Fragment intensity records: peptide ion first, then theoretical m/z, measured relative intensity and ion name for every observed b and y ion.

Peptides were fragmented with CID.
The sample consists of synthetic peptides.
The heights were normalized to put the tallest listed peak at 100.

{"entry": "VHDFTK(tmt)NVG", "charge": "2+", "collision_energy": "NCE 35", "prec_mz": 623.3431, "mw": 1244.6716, "peak_mz": [237.135, 352.162, 479.271, 499.230, 505.279, 536.293, 573.809, 585.827, 600.278, 646.409, 747.456, 894.525, 957.536, 1009.552], "intensity": [13, 7, 13, 5, 1, 23, 21, 100, 8, 5, 8, 10, 2, 25], "assignment": ["b2", "b3", "b6^2", "b4", "y7^2", "b7^2", "y8^2", "b8^2", "b5", "y4", "y5", "y6", "b6", "y7"]}

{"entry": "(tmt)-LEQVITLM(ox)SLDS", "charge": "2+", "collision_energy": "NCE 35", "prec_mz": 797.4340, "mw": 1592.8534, "peak_mz": [343.254, 421.193, 472.297, 568.228, 600.355, 681.312, 699.424, 782.360, 812.508, 895.444, 913.556, 994.513, 1026.640, 1173.675, 1251.614, 1260.707], "intensity": [2, 7, 2, 18, 4, 12, 19, 60, 100, 6, 24, 2, 42, 22, 2, 3], "assignment": ["b1", "y4", "b2", "y5", "b3", "y6", "b4", "y7", "b5", "y8", "b6", "y9", "b7", "b8", "y11", "b9"]}

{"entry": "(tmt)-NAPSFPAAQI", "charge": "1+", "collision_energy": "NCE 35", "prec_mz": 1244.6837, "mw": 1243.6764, "peak_mz": [415.250, 499.287, 512.303, 599.335, 646.356, 746.403, 830.441, 843.456, 901.478, 914.493, 985.530, 1113.589], "intensity": [22, 18, 3, 20, 7, 100, 37, 5, 17, 39, 58, 82], "assignment": ["b2", "y5", "b3", "b4", "y6", "b5", "y8", "b6", "y9", "b7", "b8", "b9"]}

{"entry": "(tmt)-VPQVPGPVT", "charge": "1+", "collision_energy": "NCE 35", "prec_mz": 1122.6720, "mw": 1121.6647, "peak_mz": [329.239, 426.291, 470.261, 554.350, 569.329, 653.418, 750.471, 794.441, 807.493, 1003.614], "intensity": [10, 1, 52, 29, 8, 100, 2, 55, 6, 30], "assignment": ["b1", "b2", "y5", "b3", "y6", "b4", "b5", "y8", "b6", "b8"]}

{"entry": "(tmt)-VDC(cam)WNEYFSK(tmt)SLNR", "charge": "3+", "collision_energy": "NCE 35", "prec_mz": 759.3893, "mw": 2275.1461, "peak_mz": [289.162, 329.239, 402.246, 444.266, 467.288, 489.278, 540.822, 604.296, 622.353, 686.875, 743.896, 790.376, 836.936, 846.536, 894.445, 904.418, 916.951, 933.568, 937.961, 974.465, 994.503, 1033.461, 1051.525, 1080.636, 1196.524, 1243.700, 1343.593, 1372.742], "intensity": [2, 26, 2, 74, 9, 13, 15, 21, 100, 9, 15, 15, 11, 6, 30, 15, 100, 13, 19, 77, 11, 51, 68, 13, 13, 6, 4, 2], "assignment": ["y2", "b1", "y3", "b2", "y6^2", "y4", "y7^2", "b3", "y8^2", "y9^2", "y10^2", "b4", "y11^2", "y5", "b10^2", "b5", "y12^2", "y6", "b11^2", "y13^2", "b12^2", "b6", "b13^2", "y7", "b7", "y8", "b8", "y9"]}

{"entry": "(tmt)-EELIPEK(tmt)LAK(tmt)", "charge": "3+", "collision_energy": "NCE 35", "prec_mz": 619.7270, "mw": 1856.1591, "peak_mz": [359.213, 376.276, 447.313, 459.331, 488.255, 523.852, 560.397, 572.379, 601.339, 628.921, 649.392, 685.463, 705.934, 714.424, 741.453, 749.984, 917.655, 940.519, 1143.750], "intensity": [9, 9, 12, 36, 19, 2, 11, 100, 29, 9, 16, 17, 14, 40, 10, 21, 1, 8, 12], "assignment": ["b1", "y1", "y2", "y4^2", "b2", "y5^2", "y3", "y6^2", "b3", "y7^2", "b7^2", "y8^2", "b8^2", "b4", "b9^2", "y9^2", "y4", "b6", "y6"]}

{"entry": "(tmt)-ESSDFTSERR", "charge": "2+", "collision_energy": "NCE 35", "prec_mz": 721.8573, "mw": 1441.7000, "peak_mz": [331.220, 359.213, 446.245, 460.263, 499.239, 533.277, 542.755, 547.295, 634.801, 648.342, 795.411, 896.420, 910.438, 983.452, 1084.502, 1112.495, 1268.596], "intensity": [15, 12, 2, 2, 1, 5, 9, 3, 27, 100, 53, 4, 4, 3, 9, 25, 51], "assignment": ["y2", "b1", "b2", "y3", "y8^2", "b3", "y9^2", "y4", "b9^2", "y5", "y6", "b6", "y7", "b7", "y9", "b8", "b9"]}

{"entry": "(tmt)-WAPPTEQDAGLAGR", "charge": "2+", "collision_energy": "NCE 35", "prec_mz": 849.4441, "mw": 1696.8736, "peak_mz": [303.178, 416.250, 458.728, 473.283, 487.287, 544.320, 584.339, 606.304, 641.823, 659.347, 782.440, 787.406, 911.482, 916.448, 1017.496, 1039.541, 1114.549, 1154.568, 1211.601, 1225.605, 1282.639, 1395.711, 1523.769], "intensity": [2, 34, 1, 4, 45, 47, 2, 15, 4, 2, 3, 7, 8, 3, 3, 2, 10, 31, 100, 2, 28, 2, 2], "assignment": ["y3", "b1", "y9^2", "y5", "b2", "y6", "b3", "y12^2", "y13^2", "y7", "b5", "y8", "b6", "y9", "y10", "b7", "y11", "b8", "y12", "b9", "y13", "b11", "b13"]}

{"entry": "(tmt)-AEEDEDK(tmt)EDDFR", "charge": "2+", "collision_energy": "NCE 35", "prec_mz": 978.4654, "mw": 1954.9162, "peak_mz": [322.187, 430.250, 437.214, 519.775, 552.241, 559.292, 577.288, 638.327, 641.809, 674.319, 681.284, 702.848, 760.362, 763.844, 803.362, 817.875, 828.365, 891.410, 918.389, 1038.542, 1153.569, 1275.647, 1282.611, 1397.638, 1404.689, 1519.716, 1526.681, 1634.743, 1655.723, 1781.812], "intensity": [48, 6, 17, 5, 9, 7, 4, 3, 2, 40, 1, 3, 3, 10, 8, 9, 6, 9, 69, 59, 8, 2, 28, 7, 12, 37, 3, 100, 3, 9], "assignment": ["y2", "b2", "y3", "y6^2", "y4", "b3", "y7^2", "b7^2", "y8^2", "b4", "y5", "b8^2", "b9^2", "y10^2", "b5", "b10^2", "y11^2", "b11^2", "b6", "y6", "y7", "b7", "y8", "y9", "b8", "b9", "y10", "b10", "y11", "b11"]}

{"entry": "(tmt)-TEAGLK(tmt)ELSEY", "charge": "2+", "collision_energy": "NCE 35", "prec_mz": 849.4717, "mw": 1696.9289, "peak_mz": [331.218, 460.260, 529.834, 531.298, 588.319, 594.355, 650.897, 694.414, 701.403, 758.935, 997.540, 1058.661, 1110.624, 1167.646, 1187.704, 1238.683, 1300.788, 1367.726], "intensity": [4, 13, 15, 7, 6, 31, 25, 34, 8, 100, 8, 3, 3, 10, 3, 14, 1, 5], "assignment": ["b1", "b2", "b6^2", "b3", "b4", "b7^2", "b8^2", "b9^2", "b5", "b10^2", "y6", "b6", "y7", "y8", "b7", "y9", "b8", "y10"]}

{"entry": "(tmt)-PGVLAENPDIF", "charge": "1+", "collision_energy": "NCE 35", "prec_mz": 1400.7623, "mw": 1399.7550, "peak_mz": [483.313, 596.397, 605.293, 667.434, 796.477, 910.520, 918.457, 1007.572, 1122.599, 1235.683], "intensity": [15, 21, 1, 22, 46, 98, 2, 8, 99, 100], "assignment": ["b3", "b4", "y5", "b5", "b6", "b7", "y8", "b8", "b9", "b10"]}

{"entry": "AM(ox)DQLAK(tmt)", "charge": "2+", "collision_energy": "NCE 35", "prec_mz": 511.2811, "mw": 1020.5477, "peak_mz": [219.080, 334.107, 376.276, 402.245, 447.313, 462.165, 475.763, 560.397, 575.249, 646.286, 688.456, 803.482], "intensity": [8, 6, 67, 3, 100, 26, 11, 30, 51, 29, 11, 31], "assignment": ["b2", "b3", "y1", "y5^2", "y2", "b4", "y6^2", "y3", "b5", "b6", "y4", "y5"]}